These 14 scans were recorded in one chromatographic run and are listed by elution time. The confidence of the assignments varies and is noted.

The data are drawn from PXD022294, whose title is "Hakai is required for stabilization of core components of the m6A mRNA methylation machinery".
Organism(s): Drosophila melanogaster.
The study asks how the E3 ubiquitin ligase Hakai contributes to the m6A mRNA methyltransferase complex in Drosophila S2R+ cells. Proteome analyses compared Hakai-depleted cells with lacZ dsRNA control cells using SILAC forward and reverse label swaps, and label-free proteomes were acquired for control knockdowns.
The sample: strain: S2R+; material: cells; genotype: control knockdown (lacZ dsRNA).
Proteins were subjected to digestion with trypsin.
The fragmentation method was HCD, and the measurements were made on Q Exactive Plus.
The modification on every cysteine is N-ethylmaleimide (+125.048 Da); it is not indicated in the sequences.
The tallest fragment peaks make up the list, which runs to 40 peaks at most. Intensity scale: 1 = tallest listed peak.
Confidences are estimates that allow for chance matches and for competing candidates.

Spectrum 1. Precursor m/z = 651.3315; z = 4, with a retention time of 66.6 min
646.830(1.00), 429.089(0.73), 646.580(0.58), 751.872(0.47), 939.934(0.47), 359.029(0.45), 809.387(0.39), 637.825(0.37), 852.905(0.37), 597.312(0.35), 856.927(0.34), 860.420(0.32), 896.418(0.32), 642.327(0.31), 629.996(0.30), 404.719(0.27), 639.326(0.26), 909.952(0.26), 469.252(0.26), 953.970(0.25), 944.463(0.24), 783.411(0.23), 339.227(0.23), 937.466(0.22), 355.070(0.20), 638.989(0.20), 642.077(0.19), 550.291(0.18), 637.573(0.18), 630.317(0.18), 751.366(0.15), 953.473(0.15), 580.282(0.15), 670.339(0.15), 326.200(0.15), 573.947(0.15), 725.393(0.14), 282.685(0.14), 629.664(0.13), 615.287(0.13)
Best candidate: EKRPVLSSSDYGRDEVSVQGHQK as its M+1 isotope (prob. 0.99)
Theoretical neutral mass: 2600.2943 Da; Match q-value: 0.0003; Order taken from the database: E1-L6, G12-E15, G20-K23
Labelled peaks:
mz,ion
469.252,y4
550.291,b10²⁺
573.947,b15³⁺
580.282,y5-NH3
597.312,y5
646.580,precursor-H2O⁴⁺
646.830,precursor-NH3⁴⁺
670.339,y12²⁺
751.872,y13²⁺
783.411,y7
809.387,y14²⁺
852.905,y15²⁺
860.420,b15²⁺
896.418,y16²⁺
909.952,b16²⁺
939.934,y17²⁺
944.463,b17-H2O²⁺
953.473,b17²⁺
953.970,b17²⁺ 13C

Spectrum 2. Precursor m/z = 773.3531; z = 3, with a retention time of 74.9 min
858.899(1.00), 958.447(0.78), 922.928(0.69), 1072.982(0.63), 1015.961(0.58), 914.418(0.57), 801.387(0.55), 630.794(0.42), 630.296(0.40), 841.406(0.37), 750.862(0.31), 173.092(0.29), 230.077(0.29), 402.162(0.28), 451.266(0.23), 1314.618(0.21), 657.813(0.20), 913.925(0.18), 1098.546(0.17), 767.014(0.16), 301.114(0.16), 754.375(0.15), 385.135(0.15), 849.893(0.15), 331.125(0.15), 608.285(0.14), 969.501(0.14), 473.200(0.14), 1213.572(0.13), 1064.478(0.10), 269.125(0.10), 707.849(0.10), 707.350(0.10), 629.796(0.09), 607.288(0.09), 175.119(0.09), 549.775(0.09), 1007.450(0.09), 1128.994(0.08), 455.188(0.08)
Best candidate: ATNDAQDTSVTDEKSSTDLYR as its M+1 isotope (prob. 0.99)
Theoretical neutral mass: 2316.0353 Da; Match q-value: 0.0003; Order taken from the database: A1-T2, S16-D18, L19-Y20
Labelled peaks:
mz,ion
173.092,b2
175.119,y1
230.077,int ND
269.125,b3-H2O
301.114,int NDA
331.125,int TND
385.135,b4-NH3
402.162,b4
451.266,y3
455.188,b5-H2O
473.200,b5
549.775,y9²⁺
607.288,y10²⁺
657.813,y11²⁺
707.350,y12²⁺
707.849,y12²⁺ 13C
750.862,y13²⁺
754.375,y6
767.014,precursor-H2O³⁺
801.387,y14²⁺
841.406,y7
849.893,y15-H2O²⁺
858.899,y15²⁺
913.925,y16-H2O²⁺
914.418,y16-NH3²⁺
922.928,y16²⁺
958.447,y17²⁺
969.501,y8
1007.450,y18-NH3²⁺
1015.961,y18²⁺
1064.478,y19-NH3²⁺
1072.982,y19²⁺
1098.546,y9
1213.572,y10
1314.618,y11

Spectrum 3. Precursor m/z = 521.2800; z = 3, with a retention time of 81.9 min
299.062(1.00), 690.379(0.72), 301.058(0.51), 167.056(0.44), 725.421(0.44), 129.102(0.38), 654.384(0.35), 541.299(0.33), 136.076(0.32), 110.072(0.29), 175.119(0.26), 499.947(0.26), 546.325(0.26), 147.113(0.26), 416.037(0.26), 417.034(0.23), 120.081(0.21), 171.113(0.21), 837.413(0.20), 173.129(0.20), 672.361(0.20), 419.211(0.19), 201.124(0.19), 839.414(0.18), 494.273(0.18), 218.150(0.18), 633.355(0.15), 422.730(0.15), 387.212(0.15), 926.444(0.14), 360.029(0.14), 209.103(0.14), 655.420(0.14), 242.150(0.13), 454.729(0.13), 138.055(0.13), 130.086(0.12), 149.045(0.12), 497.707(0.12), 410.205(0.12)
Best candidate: (+42.01)-KAEIGIAM(+15.99)GSGTAVAK (prob. 0.85)
Theoretical neutral mass: 1560.8181 Da; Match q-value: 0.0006; Order taken from the database: E3-G5, G11-V14
Labelled peaks:
mz,ion
129.102,y1-H2O
130.086,y1-NH3
147.113,y1
171.113,b1
201.124,y2-NH3
218.150,y2
242.150,b2
387.212,y9-CH4SO²⁺
410.205,y9-H2O²⁺
419.211,y9²⁺
422.730,y10-CH4SO²⁺
454.729,y10²⁺
499.947,precursor-CH4SO³⁺
541.299,b5
546.325,y6
633.355,y7
654.384,b6
690.379,y8
725.421,b7
837.413,y9

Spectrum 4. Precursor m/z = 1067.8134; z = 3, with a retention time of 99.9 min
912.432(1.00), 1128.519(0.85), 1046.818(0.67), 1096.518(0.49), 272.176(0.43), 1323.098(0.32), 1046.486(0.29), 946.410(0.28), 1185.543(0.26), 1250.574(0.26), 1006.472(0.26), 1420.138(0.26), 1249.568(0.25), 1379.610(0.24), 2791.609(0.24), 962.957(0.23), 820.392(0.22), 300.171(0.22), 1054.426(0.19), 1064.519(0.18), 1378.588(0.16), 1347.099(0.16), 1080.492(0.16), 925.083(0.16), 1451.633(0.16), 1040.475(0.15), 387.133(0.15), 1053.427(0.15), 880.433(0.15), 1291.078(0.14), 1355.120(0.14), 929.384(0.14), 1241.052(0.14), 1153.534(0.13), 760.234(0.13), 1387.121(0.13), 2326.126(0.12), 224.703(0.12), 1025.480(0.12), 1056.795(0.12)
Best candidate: WLEQM(+31.99)QNPMSTPSPRPASM(+15.99)ESGYGSSAVK (prob. 0.20); WLEQMQNPM(+31.99)STPSPRPASM(+15.99)ESGYGSSAVK (prob. 0.15)
The fragments leave the site open.
Labelled peaks (first sequence):
mz,ion
272.176,a2
300.171,b2
820.392,y16²⁺
880.433,y18-CH4SO²⁺
912.432,y18²⁺
925.083,y26³⁺
962.957,y19²⁺
1006.472,y20²⁺
1046.486,precursor-CH4SO³⁺
1046.818,precursor-CH4SO³⁺ 13C
1323.098,y25²⁺
1355.120,y26-CH4SO²⁺
1378.588,b11
1387.121,y26²⁺
1451.633,y27²⁺

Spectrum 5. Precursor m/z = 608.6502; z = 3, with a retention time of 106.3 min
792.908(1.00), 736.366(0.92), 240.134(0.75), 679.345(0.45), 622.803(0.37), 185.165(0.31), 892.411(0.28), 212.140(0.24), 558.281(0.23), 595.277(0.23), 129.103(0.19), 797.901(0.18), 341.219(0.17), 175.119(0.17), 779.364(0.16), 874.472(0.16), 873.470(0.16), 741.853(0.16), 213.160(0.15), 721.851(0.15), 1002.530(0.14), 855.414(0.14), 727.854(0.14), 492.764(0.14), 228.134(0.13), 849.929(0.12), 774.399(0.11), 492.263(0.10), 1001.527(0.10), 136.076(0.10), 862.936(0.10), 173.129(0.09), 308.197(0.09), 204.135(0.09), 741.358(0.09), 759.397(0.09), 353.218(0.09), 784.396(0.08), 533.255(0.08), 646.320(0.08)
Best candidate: (+26.02)-VNINIEEREGQNNIR (prob. 0.60)
Labelled peaks:
mz,ion
175.119,y1
212.140,a2
228.134,int NI
240.134,b2
341.219,int INI
353.218,b3
558.281,y9²⁺
622.803,y10²⁺
646.320,b11-NH3²⁺
679.345,y11²⁺
727.854,y12-NH3²⁺
736.366,y12²⁺
784.396,y13-NH3²⁺
792.908,y13²⁺
849.929,y14²⁺

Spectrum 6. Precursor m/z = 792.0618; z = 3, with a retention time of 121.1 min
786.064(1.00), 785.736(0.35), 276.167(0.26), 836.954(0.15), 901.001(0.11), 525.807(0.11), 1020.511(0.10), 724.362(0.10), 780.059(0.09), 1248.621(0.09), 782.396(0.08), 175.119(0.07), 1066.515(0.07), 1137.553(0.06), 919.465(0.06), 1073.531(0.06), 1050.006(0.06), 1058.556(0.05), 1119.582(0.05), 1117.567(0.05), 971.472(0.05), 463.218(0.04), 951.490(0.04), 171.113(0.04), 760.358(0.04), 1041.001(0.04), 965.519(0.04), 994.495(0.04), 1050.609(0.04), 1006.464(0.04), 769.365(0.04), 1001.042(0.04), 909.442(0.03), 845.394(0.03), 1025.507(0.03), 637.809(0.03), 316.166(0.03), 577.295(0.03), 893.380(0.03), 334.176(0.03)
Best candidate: (+42.01)-VSGTGLKEGQTHADNIFSVDTR (prob. 0.85)
Theoretical neutral mass: 2373.1561 Da; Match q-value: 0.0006; Order taken from the database: V1-S2, G3-T4, G5-L6, E8-T11, S18-D20
Labelled peaks:
mz,ion
171.113,int GL
175.119,y1
276.167,y2
316.166,int FSV-H2O
334.176,int FSV
577.295,y5
637.809,y11²⁺
724.362,y6
760.358,b15-H2O²⁺
769.365,b15²⁺
845.394,y15²⁺
909.442,y16²⁺
951.490,y8
994.495,y18²⁺
1041.001,b20-H2O²⁺
1050.006,b20²⁺
1066.515,y9
1073.531,y20²⁺
1137.553,y10

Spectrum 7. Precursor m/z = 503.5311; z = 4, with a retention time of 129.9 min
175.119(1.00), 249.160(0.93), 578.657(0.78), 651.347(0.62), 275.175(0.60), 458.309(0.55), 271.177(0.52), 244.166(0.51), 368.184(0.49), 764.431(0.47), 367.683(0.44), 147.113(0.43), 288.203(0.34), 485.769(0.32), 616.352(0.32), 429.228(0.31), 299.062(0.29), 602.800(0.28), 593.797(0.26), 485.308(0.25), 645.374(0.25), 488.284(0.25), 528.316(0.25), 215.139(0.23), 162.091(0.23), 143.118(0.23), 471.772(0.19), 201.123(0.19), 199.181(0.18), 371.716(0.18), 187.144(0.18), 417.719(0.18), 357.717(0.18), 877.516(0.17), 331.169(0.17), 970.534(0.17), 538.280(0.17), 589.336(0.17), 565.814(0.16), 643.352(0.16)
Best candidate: YISVRGDKVDILYNNIK as its M+1 isotope (prob. 0.90)
Theoretical neutral mass: 2009.0946 Da; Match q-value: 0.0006; Order taken from the database: S3-D10, N14-I16
Labelled peaks:
mz,ion
147.113,y1
249.160,a2
488.284,y4
578.657,y15³⁺
616.352,y16³⁺
651.347,y5
764.431,y6
877.516,y7

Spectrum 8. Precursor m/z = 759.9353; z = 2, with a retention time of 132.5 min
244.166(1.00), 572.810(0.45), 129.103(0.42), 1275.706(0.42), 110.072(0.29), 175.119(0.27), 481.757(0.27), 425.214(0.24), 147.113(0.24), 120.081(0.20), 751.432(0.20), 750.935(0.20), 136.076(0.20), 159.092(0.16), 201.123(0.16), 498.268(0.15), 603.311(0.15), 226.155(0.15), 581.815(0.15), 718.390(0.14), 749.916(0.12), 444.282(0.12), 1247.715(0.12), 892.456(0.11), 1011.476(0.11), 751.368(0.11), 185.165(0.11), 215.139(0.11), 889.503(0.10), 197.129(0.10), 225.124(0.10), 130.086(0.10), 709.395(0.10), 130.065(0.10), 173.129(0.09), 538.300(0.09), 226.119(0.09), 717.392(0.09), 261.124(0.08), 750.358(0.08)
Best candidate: (+42.01)-LRADHDVIISLPK (prob. 0.70)
Labelled peaks:
mz,ion
110.072,immonium H
129.103,y1-H2O
130.086,y1-NH3
147.113,y1
173.129,int IS-CO
201.123,int IS
226.155,y2-H2O
244.166,y2
425.214,b7²⁺
444.282,y4
481.757,b8²⁺
498.268,b4
538.300,b9²⁺
572.810,b10-H2O²⁺
581.815,b10²⁺
750.358,b6
750.935,precursor-H2O²⁺
751.432,precursor-H2O²⁺ 13C
1247.715,a11
1275.706,b11

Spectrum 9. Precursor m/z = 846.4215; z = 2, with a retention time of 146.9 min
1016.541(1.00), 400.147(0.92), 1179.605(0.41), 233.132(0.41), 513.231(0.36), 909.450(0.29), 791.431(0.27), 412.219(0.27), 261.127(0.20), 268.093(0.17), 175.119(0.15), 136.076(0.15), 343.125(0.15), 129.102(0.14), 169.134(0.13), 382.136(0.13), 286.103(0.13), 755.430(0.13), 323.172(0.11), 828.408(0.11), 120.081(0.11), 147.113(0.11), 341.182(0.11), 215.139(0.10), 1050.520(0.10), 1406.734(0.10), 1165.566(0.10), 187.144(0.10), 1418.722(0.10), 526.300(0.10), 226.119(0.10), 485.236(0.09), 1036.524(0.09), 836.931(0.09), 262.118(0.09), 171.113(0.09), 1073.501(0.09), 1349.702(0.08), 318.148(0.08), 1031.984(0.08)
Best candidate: (+42.01)-NEGGLYPQPEATFVK (prob. 0.85)
Theoretical neutral mass: 1690.8203 Da; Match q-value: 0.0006; Order taken from the database: N1-E2, P7-Q8, P9-V14
Labelled peaks:
mz,ion
120.081,immonium F
129.102,y1-H2O
136.076,immonium Y
147.113,y1
171.113,int GL
226.119,int PQ
268.093,b2-H2O
286.103,b2
323.172,int PQP
343.125,b3
382.136,b4-H2O
400.147,b4
485.236,a5
513.231,b5
791.431,y7
1016.541,y9
1179.605,y10
1349.702,y12
1406.734,y13

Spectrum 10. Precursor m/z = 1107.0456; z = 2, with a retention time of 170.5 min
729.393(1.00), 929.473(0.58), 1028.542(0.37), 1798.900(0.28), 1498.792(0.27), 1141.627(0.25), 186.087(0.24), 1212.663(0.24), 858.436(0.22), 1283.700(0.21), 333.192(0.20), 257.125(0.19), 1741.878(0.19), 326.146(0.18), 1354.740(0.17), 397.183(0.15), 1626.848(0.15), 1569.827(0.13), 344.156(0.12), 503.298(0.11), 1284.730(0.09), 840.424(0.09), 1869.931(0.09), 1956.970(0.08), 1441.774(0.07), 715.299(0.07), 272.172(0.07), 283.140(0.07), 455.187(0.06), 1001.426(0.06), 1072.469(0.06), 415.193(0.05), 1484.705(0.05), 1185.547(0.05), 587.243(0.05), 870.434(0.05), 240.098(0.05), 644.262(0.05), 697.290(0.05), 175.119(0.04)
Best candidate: NAASAGN(+0.98)GAGSAAALVAEPEGIWK (prob. 0.99)
Theoretical neutral mass: 2212.0760 Da; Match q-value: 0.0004; Order taken from the database: N1-A2, P19-E20, G21-I22, W23-K24
Labelled peaks:
mz,ion
186.087,b2
240.098,b3-NH3
257.125,b3
326.146,b4-H2O
333.192,y2
344.156,b4
397.183,b5-H2O
415.193,b5
455.187,b6-NH3
503.298,y4
587.243,b7
644.262,b8
697.290,b9-H2O
715.299,b9
729.393,y6
840.424,y7-H2O
858.436,y7
929.473,y8
1001.426,b13
1028.542,y9
1072.469,b14
1141.627,y10
1185.547,b15
1212.663,y11
1283.700,y12
1354.740,y13
1441.774,y14
1484.705,b18
1498.792,y15
1569.827,y16
1626.848,y17
1741.878,y18
1798.900,y19
1869.931,y20
1956.970,y21

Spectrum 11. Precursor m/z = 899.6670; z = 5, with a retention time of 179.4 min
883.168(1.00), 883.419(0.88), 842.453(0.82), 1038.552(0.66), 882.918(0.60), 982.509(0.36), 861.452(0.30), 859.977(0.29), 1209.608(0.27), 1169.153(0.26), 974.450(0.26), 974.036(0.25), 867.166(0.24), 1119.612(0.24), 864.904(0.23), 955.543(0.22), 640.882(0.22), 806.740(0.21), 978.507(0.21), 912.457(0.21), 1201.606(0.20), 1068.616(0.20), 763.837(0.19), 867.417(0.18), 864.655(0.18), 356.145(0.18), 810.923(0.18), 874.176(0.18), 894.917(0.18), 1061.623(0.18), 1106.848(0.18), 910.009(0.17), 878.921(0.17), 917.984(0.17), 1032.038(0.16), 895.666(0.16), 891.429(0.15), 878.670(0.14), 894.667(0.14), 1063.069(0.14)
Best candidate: RVVIIDGKEHITEEVVEEPEEVEITEEETAPHINVNIVR as its M+1 isotope (prob. 0.60)
Labelled peaks:
mz,ion
356.145,int EEP
806.740,y21³⁺
810.923,y14²⁺
859.977,b15²⁺
861.452,y15²⁺
917.984,y16²⁺
974.036,b17²⁺
982.509,y17²⁺
1032.038,y18²⁺
1038.552,b18²⁺
1061.623,y9
1209.608,y21²⁺

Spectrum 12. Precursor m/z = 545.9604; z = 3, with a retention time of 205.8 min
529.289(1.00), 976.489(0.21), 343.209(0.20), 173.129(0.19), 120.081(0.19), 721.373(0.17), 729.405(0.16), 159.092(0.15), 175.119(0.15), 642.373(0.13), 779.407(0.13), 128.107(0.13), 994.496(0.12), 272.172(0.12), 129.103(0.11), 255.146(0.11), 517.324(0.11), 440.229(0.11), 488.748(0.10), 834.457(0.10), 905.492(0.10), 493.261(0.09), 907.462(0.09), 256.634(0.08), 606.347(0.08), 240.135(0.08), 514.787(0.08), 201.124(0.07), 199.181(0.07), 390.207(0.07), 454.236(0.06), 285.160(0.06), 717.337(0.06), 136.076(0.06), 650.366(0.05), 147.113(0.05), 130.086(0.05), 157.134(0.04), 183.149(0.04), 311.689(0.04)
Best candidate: (+42.01)-LFHPLEQSIWAPR (prob. 0.80)
Labelled peaks:
mz,ion
120.081,immonium F
128.107,a1
159.092,immonium W
173.129,int SI-CO
175.119,y1
201.124,int SI
255.146,y2-NH3
256.634,y4-NH3²⁺
272.172,y2
285.160,b2-H2O
343.209,y3
390.207,b6²⁺
440.229,b3
454.236,b7²⁺
488.748,b8-H2O²⁺
529.289,y4
642.373,y5
650.366,b5
729.405,y6
779.407,b6
907.462,b7
976.489,b8-H2O
994.496,b8

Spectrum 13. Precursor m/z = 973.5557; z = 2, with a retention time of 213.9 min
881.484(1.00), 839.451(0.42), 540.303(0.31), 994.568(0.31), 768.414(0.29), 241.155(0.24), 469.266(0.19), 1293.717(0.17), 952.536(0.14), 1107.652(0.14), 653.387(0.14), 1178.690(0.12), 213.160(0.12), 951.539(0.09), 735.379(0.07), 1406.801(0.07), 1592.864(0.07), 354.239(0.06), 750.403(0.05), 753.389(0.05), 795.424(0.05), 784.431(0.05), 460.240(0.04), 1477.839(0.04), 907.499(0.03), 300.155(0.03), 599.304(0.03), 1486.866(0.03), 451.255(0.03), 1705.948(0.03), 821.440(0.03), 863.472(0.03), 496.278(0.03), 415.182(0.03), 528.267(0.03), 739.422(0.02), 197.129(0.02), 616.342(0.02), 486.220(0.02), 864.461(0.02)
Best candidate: (+26.02)-TLIDALDAILPPARPTDK (prob. 0.90)
Theoretical neutral mass: 1945.0884 Da; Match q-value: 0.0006; Order taken from the database: T1-L2, P12-A13, P15-K18
Labelled peaks:
mz,ion
213.160,a2
241.155,b2
300.155,int IDA
354.239,b3
415.182,int DALD
451.255,b4-H2O
460.240,y4
469.266,b4
540.303,b5
616.342,y5
653.387,b6
739.422,y14²⁺
750.403,b7-H2O
768.414,b7
784.431,y7
821.440,b8-H2O
839.451,b8
863.472,y8-H2O
864.461,y8-NH3
881.484,y8
952.536,b9
994.568,y9
1107.652,y10
1178.690,y11
1293.717,y12
1406.801,y13
1477.839,y14
1486.866,b14
1592.864,y15
1705.948,y16

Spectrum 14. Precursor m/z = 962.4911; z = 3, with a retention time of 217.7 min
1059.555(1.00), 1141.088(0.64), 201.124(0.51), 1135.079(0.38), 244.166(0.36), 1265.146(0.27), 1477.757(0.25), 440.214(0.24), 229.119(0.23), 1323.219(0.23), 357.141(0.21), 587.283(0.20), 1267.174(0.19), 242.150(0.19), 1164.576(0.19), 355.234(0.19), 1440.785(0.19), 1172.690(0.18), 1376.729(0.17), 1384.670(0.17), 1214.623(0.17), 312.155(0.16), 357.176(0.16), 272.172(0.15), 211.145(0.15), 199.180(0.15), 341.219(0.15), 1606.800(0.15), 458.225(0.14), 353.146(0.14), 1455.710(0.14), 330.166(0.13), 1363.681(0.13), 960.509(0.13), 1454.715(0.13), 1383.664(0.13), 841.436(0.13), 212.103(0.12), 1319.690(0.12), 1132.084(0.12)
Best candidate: DLQTFYPTSLLETGHDILFFW(+15.99)VAR (prob. 0.35)
Labelled peaks:
mz,ion
201.124,a2
229.119,b2
242.150,int LQ
357.176,b3
440.214,b4-H2O
458.225,b4
587.283,b5-H2O
841.436,y6
960.509,y16²⁺
1059.555,y18²⁺
1132.084,y19-H2O²⁺
1141.088,y19²⁺
1214.623,y20²⁺
1265.146,y21²⁺
1319.690,y10
1477.757,y12
1606.800,y13